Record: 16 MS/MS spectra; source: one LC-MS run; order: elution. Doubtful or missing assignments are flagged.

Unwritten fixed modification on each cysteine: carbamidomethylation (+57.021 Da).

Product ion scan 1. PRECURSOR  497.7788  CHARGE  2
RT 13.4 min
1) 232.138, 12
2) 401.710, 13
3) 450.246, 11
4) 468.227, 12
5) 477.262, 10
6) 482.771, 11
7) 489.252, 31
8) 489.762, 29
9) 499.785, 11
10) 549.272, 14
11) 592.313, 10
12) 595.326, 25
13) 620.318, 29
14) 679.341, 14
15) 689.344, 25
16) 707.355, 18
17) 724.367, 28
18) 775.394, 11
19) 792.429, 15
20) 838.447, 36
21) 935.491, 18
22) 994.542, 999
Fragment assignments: 838.447 is y8; 549.272 is b5; 620.318 is b6; 707.355 is b7; 689.344 is b7-H2O; 401.710 is b8-H2O 2+; 489.252 is precursor-NH3 2+; 994.542 is precursor
Plausible peptides:
1) RGYTAASLR [probable, 90%]
Error: +7.5 ppm
Measured neutral mass: 993.543 Da

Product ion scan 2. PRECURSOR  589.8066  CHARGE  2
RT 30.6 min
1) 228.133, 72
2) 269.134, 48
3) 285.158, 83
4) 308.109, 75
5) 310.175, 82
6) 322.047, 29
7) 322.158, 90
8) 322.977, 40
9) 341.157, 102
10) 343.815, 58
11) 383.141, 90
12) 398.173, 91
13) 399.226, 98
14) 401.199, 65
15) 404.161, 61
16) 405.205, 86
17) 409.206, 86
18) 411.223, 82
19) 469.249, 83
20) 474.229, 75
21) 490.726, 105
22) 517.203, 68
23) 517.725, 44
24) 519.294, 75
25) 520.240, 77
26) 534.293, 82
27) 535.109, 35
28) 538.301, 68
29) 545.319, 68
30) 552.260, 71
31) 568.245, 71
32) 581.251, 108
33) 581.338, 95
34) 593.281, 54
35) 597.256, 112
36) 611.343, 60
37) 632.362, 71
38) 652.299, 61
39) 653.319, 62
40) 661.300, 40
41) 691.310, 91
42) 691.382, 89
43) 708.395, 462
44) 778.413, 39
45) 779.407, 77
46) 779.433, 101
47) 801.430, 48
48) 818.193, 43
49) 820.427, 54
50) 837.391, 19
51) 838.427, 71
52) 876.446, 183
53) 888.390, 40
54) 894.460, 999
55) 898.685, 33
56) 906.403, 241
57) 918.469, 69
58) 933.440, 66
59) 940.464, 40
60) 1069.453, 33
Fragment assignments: 310.175 is y2; 411.223 is y3; 611.343 is y5; 708.395 is y6; 894.460 is y8; 285.158 is b3; 876.446 is y8-H2O; 228.133 is int GIG; 399.226 is int PVTT
Plausible peptides:
1) NGIGEPVTTYK [confident, 99%]
Error: +0.6 ppm
Measured neutral mass: 1177.599 Da

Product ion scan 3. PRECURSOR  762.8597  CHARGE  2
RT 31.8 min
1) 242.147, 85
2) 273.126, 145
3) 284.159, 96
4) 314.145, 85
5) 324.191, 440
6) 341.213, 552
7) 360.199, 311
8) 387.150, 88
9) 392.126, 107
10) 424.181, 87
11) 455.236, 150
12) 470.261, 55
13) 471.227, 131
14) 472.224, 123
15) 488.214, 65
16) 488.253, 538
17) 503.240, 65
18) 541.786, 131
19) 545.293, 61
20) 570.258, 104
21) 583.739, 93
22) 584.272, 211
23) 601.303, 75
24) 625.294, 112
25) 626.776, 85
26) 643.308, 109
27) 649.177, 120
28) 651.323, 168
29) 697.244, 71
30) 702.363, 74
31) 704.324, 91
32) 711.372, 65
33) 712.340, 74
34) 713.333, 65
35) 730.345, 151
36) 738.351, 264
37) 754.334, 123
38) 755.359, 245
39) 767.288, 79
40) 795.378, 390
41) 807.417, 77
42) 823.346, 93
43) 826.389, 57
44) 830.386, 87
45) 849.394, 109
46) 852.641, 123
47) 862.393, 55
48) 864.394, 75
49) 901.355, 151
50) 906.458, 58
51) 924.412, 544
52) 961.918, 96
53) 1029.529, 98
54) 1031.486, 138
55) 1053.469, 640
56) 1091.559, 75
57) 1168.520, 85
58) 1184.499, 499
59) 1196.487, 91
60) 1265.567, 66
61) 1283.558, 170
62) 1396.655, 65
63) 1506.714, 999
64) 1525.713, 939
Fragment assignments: 360.199 is y3; 488.253 is y4; 651.323 is y5; 738.351 is y6; 795.378 is y7; 924.412 is y8; 1053.469 is y9; 1184.499 is y10; 1283.558 is y11; 1396.655 is y12; 242.147 is b2; 341.213 is b3; 601.303 is b5; 730.345 is b6; 471.227 is y4-NH3; 583.739 is y10-H2O 2+; 1265.567 is y11-H2O; 324.191 is b3-NH3; 455.236 is b4-NH3; 584.272 is b5-NH3; 712.340 is b6-H2O; 754.334 is precursor-NH3 2+; 314.145 is int QGQ
Plausible peptides:
1) QLVMEEGSYQGQR [confident, 99%]
Error: +0.7 ppm
Measured neutral mass: 1523.705 Da

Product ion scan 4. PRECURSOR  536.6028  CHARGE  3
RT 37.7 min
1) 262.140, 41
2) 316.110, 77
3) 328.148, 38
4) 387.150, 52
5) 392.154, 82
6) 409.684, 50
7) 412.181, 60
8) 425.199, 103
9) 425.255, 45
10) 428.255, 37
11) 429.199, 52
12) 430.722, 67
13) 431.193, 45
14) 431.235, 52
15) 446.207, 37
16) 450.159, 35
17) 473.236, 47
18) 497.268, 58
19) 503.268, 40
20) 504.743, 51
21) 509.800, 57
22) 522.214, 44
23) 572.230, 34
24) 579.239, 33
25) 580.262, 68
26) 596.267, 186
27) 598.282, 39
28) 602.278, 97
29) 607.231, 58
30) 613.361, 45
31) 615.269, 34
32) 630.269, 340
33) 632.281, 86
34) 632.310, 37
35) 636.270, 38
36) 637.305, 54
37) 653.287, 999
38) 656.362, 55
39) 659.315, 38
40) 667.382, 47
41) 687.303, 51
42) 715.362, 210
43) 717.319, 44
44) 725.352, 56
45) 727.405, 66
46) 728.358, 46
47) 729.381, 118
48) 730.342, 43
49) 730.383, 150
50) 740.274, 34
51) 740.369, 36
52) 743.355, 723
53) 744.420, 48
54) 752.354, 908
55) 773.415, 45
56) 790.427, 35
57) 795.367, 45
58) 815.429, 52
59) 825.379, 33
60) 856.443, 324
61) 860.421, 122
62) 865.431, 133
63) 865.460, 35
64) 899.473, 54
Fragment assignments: 262.140 is y2; 425.199 is y3; 596.267 is y5; 653.287 is y6; 752.354 is y7; 865.431 is y8; 630.269 is b6; 743.355 is b7; 856.443 is b8; 522.214 is y4-NH3; 579.239 is y5-NH3; 636.270 is y6-NH3; 412.181 is b4-H2O; 725.352 is b7-H2O; 602.278 is a6; 715.362 is a7; 387.150 is int ADAE; 392.154 is int GGNY; 429.199 is int DAEI; 450.159 is int GNYD
Plausible peptides:
1) KDADAEIIVGGNYDK [confident, 99%]
Error: +1.7 ppm
Measured neutral mass: 1606.787 Da

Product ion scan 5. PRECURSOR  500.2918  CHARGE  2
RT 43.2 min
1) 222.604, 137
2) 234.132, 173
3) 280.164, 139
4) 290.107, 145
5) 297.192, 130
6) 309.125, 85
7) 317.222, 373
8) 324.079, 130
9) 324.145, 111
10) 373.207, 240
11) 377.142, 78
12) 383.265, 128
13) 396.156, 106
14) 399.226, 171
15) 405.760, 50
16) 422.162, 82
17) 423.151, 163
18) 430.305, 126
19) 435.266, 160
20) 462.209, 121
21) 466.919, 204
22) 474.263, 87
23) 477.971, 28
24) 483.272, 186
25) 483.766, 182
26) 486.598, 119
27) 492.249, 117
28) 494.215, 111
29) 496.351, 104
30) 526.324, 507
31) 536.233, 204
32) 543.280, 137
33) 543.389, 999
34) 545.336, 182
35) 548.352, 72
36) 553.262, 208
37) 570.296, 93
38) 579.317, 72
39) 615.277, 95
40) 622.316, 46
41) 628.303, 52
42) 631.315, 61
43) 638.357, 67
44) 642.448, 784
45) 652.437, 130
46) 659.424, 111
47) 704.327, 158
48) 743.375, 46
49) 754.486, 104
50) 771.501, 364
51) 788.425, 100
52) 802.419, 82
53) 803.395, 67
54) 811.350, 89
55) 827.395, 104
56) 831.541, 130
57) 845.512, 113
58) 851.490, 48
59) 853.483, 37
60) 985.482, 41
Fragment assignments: 317.222 is y3; 430.305 is y4; 543.389 is y5; 771.501 is y7; 570.296 is b5; 853.483 is b8; 754.486 is y7-NH3; 553.262 is b5-NH3
Plausible peptides:
1) NNEVLIAVK [probable, 90%]
Error: -7.0 ppm
Measured neutral mass: 998.569 Da

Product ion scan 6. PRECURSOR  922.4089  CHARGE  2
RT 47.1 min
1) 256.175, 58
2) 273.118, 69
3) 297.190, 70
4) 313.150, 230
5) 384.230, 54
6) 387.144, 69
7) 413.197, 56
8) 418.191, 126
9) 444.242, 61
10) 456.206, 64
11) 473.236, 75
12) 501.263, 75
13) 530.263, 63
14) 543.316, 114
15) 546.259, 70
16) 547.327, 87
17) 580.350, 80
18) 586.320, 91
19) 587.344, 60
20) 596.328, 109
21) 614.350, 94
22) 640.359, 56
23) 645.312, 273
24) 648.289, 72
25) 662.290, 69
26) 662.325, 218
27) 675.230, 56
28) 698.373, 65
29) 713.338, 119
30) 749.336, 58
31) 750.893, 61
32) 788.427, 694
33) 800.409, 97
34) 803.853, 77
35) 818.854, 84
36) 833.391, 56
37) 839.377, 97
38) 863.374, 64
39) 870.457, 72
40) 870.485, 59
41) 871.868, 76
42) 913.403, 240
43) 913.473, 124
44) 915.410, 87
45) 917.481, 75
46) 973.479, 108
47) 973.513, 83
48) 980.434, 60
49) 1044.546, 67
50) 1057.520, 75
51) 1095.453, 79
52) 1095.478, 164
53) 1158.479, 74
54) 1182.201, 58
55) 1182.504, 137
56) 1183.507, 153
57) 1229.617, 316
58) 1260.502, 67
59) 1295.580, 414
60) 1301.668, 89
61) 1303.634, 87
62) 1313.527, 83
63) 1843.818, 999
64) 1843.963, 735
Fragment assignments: 980.434 is y9; 1095.478 is y10; 1182.504 is y11; 1295.580 is y12; 648.289 is y12 2+; 418.191 is b4; 662.325 is b6; 749.336 is b7; 1313.527 is b12; 273.118 is y2-NH3; 863.374 is y16-NH3 2+; 313.150 is b3-H2O; 913.403 is precursor-H2O 2+; 1183.507 is y11 M+1
Plausible peptides:
1) TTQSMLSDGNYDGAIDR [probable, 90%]
Error: -1.2 ppm
Measured neutral mass: 1842.803 Da

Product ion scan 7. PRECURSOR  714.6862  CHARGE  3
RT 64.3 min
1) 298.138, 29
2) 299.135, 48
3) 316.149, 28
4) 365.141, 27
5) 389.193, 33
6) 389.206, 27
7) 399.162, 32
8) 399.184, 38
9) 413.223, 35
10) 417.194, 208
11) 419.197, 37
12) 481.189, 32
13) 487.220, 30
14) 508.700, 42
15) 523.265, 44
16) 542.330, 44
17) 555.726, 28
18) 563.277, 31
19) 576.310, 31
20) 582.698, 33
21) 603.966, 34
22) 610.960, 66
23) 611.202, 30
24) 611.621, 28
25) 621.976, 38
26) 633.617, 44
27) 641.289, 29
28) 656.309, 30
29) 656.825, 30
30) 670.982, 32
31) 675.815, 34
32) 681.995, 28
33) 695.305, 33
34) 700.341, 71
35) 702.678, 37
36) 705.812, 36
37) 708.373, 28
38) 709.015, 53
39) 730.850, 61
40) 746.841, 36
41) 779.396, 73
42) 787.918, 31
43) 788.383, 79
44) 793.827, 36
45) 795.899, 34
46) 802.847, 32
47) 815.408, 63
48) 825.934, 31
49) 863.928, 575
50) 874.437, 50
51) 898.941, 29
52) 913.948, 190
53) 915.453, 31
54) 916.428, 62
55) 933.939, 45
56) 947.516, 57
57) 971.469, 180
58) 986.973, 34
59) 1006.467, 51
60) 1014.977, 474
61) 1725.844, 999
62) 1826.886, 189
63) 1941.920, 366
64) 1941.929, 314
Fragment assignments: 563.277 is y9 2+; 656.309 is y10 2+; 1725.844 is y14; 1826.886 is y15; 913.948 is y15 2+; 1941.920 is y16; 971.469 is y16 2+; 1014.977 is y17 2+; 316.149 is b3; 417.194 is b4; 1006.467 is y17-NH3 2+; 298.138 is b3-H2O; 399.184 is b4-H2O; 709.015 is precursor-NH3 3+
Plausible peptides:
1) LSDTPAVFWLDENRAHDR [probable, 90%]
Error: +3.6 ppm
Measured neutral mass: 2141.037 Da

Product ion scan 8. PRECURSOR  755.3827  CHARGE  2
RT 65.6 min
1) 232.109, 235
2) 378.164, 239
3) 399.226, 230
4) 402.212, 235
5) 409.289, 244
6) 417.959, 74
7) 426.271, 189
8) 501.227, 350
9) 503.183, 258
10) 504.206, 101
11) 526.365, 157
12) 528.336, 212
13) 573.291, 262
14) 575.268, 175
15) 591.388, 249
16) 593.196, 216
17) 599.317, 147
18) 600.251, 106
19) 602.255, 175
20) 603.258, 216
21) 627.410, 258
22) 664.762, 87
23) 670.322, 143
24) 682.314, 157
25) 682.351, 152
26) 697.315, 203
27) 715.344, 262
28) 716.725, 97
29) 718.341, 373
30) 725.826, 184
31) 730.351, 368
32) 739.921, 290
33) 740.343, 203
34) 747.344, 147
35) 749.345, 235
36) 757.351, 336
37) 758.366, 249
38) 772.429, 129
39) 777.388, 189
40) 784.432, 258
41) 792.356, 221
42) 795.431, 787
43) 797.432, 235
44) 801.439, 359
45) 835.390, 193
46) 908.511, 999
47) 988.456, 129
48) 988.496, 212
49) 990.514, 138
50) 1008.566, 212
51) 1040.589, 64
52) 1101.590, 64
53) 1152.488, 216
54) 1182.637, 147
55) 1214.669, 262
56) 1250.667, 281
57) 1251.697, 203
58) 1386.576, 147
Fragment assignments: 682.351 is y6; 795.431 is y7; 908.511 is y8; 1250.667 is y11; 503.183 is b4; 602.255 is b5; 715.344 is b6; 232.109 is a2
Plausible peptides:
1) VCNEVIIVDSFSK [probable, 90%]
Error: -2.4 ppm
Measured neutral mass: 1508.751 Da

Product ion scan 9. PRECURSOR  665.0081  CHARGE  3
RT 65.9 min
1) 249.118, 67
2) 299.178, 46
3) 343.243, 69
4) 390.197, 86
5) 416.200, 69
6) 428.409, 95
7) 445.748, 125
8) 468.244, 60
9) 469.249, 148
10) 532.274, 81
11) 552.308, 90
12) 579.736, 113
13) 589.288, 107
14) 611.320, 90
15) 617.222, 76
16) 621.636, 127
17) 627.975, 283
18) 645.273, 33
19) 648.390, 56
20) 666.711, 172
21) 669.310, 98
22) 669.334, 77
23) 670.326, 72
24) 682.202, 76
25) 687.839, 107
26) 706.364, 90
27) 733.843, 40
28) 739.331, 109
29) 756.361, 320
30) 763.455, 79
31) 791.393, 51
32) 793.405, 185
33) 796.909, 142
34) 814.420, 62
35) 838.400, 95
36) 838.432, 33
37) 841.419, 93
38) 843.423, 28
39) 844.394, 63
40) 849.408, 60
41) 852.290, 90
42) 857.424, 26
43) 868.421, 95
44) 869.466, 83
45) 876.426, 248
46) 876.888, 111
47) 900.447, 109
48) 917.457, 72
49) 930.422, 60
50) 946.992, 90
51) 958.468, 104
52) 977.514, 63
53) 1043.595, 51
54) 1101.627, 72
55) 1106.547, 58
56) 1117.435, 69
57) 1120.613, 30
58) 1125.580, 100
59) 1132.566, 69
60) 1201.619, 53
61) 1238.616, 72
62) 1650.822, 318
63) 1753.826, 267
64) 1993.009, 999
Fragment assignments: 532.274 is y4; 669.334 is y5; 756.361 is y6; 687.839 is y12 2+; 876.426 is y15 2+; 706.364 is b6; 793.405 is b7; 739.331 is y6-NH3; 1106.547 is b10-H2O; 844.394 is b15-H2O 2+; 1993.009 is precursor
Plausible peptides:
1) IKTFESSLMSLSHDELR [probable, 90%]
Error: +1.9 ppm
Measured neutral mass: 1992.002 Da

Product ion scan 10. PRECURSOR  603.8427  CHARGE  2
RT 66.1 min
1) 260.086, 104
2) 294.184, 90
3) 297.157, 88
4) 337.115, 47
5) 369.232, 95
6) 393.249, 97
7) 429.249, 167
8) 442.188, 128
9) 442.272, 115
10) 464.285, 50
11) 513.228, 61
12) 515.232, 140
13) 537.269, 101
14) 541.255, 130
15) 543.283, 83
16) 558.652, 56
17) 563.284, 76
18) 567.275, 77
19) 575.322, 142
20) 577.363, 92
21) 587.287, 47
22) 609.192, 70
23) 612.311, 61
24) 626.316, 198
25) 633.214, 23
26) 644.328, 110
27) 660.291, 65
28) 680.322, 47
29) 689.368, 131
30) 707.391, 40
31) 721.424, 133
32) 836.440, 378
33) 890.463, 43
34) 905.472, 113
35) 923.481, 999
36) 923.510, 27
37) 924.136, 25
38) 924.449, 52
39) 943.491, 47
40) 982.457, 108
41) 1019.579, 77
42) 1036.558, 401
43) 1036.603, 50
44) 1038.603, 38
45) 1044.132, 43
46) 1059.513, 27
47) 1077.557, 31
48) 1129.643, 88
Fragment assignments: 294.184 is y2; 393.249 is y3; 464.285 is y4; 577.363 is y5; 721.424 is y7; 836.440 is y8; 923.481 is y9; 1036.558 is y10; 543.283 is b6; 905.472 is y9-H2O; 612.311 is b7-H2O; 260.086 is int SDG
Plausible peptides:
1) AVLSDGSLAVFK [confident, 99%]
Error: +4.4 ppm
Measured neutral mass: 1205.671 Da

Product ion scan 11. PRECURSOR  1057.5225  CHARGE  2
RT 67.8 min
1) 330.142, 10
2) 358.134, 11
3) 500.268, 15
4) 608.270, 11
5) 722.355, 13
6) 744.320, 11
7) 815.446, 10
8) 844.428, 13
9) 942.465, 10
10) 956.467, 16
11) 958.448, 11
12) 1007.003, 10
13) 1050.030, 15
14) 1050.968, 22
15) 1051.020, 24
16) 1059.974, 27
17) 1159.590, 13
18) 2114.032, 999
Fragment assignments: 358.134 is b3; 744.320 is b6; 956.467 is b8; 330.142 is a3; 2114.032 is precursor
Plausible peptides:
1) NNEKEEVISDIAFVEYSK [possible, 60%]
Measured neutral mass: 2113.030 Da

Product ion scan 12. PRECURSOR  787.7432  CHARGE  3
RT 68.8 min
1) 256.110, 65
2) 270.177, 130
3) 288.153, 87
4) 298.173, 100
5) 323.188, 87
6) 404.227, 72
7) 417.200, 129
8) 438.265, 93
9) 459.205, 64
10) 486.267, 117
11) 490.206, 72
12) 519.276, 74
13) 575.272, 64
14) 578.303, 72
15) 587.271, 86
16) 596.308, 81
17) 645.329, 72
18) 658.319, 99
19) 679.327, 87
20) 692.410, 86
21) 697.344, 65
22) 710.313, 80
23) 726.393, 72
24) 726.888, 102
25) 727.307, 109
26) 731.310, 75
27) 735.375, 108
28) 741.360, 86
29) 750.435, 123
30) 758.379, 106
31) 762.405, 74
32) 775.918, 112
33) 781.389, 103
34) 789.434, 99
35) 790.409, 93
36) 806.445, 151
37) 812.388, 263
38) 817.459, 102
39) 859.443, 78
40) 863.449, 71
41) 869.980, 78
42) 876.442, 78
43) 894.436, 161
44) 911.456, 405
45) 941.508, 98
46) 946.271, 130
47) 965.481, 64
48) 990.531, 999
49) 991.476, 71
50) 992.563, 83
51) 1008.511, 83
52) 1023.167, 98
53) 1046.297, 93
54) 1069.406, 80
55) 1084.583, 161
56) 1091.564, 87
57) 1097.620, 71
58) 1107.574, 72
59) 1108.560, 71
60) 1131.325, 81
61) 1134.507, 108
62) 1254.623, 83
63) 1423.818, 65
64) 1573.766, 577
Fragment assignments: 692.410 is y6; 806.445 is y8; 990.531 is y10; 1254.623 is y12; 587.271 is b6; 741.360 is b8; 812.388 is b9; 911.456 is b10; 1008.511 is b11; 1107.574 is b12; 789.434 is y8-NH3; 876.442 is y9-NH3; 894.436 is b10-NH3; 991.476 is b11-NH3; 298.173 is int PVT
Plausible peptides:
1) SAVQNSPGAVPVTYPSGGVAVTFR [probable, 90%]
Error: -2.0 ppm
Measured neutral mass: 2360.208 Da

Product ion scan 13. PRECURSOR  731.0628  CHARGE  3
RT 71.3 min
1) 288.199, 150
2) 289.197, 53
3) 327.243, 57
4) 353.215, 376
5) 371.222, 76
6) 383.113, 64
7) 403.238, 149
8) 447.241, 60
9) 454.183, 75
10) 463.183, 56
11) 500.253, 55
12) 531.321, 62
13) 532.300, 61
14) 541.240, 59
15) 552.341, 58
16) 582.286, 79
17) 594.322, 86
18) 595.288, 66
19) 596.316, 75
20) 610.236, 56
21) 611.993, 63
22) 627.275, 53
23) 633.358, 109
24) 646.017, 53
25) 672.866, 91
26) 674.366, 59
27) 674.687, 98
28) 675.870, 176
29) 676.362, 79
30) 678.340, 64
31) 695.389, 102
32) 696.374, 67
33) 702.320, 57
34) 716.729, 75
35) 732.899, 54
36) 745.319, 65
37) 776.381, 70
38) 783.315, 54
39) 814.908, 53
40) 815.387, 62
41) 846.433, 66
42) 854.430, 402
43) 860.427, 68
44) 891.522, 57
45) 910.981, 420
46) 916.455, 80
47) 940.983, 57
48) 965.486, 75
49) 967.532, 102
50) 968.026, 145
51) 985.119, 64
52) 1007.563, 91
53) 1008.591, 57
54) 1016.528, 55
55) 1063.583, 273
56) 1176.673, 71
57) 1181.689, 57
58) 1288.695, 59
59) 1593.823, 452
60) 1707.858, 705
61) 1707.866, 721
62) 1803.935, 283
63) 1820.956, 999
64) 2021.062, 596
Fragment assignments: 288.199 is y2; 403.238 is y3; 531.321 is y4; 447.241 is y7 2+; 1063.583 is y9; 532.300 is y9 2+; 1176.673 is y10; 675.870 is y12 2+; 1593.823 is y14; 1707.866 is y15; 854.430 is y15 2+; 1820.956 is y16; 910.981 is y16 2+; 967.532 is y17 2+; 2021.062 is y18; 371.222 is b4; 1803.935 is y16-NH3; 353.215 is b4-H2O; 968.026 is y17 2+ M+1
Plausible peptides:
1) GISILNDQSSLGLAQYKDLR [confident, 99%]
Error: +1.0 ppm
Measured neutral mass: 2190.167 Da

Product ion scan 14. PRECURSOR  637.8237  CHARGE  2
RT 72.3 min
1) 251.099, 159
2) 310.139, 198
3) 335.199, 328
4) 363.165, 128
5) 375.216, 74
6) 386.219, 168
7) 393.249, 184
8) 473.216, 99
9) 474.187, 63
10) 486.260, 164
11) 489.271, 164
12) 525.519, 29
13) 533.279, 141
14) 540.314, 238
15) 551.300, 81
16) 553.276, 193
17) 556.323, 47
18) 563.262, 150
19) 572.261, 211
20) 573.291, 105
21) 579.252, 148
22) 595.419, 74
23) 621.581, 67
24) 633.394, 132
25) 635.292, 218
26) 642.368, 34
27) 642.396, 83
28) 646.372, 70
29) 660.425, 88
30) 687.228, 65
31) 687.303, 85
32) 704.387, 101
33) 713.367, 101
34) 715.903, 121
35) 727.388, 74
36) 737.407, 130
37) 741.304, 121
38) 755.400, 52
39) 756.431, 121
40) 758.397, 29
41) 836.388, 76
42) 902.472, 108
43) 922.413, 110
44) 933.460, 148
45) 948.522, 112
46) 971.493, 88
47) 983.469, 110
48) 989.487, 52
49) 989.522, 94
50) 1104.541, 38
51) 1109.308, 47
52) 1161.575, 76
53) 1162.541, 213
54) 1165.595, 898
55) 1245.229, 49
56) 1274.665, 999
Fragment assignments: 393.249 is y3; 540.314 is y4; 755.400 is y6; 902.472 is y7; 989.522 is y8; 1104.541 is y9; 1161.575 is y10; 737.407 is y6-H2O; 971.493 is y8-H2O; 486.260 is y8-H2O 2+
Plausible peptides:
1) LGDSFNTFFVK [probable, 90%]
Error: -1.1 ppm
Measured neutral mass: 1273.633 Da

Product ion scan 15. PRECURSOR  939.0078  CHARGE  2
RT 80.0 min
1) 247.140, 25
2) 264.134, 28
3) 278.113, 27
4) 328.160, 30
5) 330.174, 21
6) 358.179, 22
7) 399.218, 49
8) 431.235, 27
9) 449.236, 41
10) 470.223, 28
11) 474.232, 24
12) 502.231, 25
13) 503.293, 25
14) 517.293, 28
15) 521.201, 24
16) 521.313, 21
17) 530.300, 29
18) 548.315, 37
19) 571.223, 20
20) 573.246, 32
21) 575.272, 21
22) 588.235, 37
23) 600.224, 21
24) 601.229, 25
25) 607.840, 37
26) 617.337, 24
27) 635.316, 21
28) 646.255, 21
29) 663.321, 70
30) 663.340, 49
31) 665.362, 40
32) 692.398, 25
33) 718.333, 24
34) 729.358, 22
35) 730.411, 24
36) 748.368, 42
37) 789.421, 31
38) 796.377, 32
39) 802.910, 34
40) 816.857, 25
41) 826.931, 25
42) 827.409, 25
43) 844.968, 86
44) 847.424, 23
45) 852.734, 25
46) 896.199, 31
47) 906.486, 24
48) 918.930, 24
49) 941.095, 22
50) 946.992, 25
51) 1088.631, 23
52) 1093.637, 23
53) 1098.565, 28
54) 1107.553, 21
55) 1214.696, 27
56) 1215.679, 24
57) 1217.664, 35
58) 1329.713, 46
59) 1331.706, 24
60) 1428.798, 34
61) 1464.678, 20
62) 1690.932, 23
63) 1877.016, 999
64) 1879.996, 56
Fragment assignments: 1214.696 is y11; 607.840 is y11 2+; 1329.713 is y12; 665.362 is y12 2+; 1428.798 is y13; 844.968 is y15 2+; 449.236 is b4; 548.315 is b5; 663.340 is b6; 431.235 is b4-H2O; 530.300 is b5-H2O; 1877.016 is precursor
Plausible peptides:
1) TSIFVDPVLEMIEGAKK [probable, 90%]
Error: -0.3 ppm
Measured neutral mass: 1876.001 Da

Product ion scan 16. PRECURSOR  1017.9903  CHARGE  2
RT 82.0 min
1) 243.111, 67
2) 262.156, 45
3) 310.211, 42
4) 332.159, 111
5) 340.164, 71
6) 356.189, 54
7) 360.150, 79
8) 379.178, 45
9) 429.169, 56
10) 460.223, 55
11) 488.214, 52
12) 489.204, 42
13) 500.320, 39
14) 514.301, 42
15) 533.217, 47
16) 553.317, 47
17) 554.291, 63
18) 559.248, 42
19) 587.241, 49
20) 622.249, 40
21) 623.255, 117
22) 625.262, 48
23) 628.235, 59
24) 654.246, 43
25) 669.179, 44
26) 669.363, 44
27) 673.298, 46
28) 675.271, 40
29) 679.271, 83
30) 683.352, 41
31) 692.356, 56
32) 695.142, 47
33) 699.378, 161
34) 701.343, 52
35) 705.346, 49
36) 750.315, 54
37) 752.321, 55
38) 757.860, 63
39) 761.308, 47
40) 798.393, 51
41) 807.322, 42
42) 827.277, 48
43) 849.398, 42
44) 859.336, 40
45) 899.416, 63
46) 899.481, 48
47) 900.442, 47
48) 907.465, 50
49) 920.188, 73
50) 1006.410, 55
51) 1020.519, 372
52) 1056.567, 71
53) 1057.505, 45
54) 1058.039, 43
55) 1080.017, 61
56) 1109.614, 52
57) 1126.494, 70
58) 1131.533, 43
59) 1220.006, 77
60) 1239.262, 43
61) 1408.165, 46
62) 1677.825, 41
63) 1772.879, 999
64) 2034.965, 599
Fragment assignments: 699.378 is y5; 899.481 is y7; 1772.879 is y16; 360.150 is b3; 622.249 is b5; 679.271 is b6; 750.315 is b7; 807.322 is b8; 332.159 is a3; 2034.965 is precursor; 488.214 is int PDFGA
Plausible peptides:
1) DFPDFGAGDTITVFYEIK [probable, 90%]
Error: +1.9 ppm
Measured neutral mass: 2033.966 Da

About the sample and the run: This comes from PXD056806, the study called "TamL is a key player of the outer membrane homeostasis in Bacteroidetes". Material from Flavobacterium johnsoniae was analysed. Conditions of this sample: medium: CYE medium. Protease used: trypsin. Instrument = timsTOF Pro.